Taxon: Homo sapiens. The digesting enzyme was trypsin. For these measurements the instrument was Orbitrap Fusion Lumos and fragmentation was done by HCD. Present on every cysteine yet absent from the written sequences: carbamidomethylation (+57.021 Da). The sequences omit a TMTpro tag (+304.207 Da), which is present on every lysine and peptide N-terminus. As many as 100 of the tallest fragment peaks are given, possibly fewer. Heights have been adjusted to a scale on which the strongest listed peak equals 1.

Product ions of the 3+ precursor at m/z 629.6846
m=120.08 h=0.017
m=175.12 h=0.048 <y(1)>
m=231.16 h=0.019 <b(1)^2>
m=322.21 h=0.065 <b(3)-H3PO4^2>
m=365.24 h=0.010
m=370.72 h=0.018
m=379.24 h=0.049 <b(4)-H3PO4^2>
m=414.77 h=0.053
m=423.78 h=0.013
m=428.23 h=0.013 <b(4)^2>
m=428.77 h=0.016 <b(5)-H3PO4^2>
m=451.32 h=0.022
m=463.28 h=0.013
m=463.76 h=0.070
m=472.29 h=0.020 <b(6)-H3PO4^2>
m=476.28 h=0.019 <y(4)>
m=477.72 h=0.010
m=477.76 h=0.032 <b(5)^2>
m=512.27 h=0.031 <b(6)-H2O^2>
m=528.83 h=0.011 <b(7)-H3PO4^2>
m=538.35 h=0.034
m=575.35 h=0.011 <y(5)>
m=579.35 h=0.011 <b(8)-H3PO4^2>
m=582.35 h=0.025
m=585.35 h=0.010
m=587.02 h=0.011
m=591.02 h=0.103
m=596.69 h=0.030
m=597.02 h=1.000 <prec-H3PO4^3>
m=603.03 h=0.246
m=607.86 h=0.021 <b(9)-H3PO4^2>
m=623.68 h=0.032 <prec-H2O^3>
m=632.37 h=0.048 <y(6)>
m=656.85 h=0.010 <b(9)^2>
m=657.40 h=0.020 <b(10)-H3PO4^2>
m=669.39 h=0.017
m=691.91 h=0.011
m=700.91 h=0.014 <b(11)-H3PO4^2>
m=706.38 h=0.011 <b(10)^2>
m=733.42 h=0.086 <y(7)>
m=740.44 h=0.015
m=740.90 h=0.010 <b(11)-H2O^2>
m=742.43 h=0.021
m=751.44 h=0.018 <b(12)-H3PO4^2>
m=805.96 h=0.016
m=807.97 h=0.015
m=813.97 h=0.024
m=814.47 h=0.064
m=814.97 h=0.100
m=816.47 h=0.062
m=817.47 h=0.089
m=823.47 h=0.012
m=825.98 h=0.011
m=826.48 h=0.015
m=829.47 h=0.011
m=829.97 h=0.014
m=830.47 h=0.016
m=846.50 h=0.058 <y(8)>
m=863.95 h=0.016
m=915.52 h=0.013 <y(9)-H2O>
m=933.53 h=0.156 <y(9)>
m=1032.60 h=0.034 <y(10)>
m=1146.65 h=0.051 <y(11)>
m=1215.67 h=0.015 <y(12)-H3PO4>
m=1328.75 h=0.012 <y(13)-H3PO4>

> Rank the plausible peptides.
RLS[Phospho]NVSLTGVSTIR (very high)

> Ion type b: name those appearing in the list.
b1, b4, b5, b9 and b10.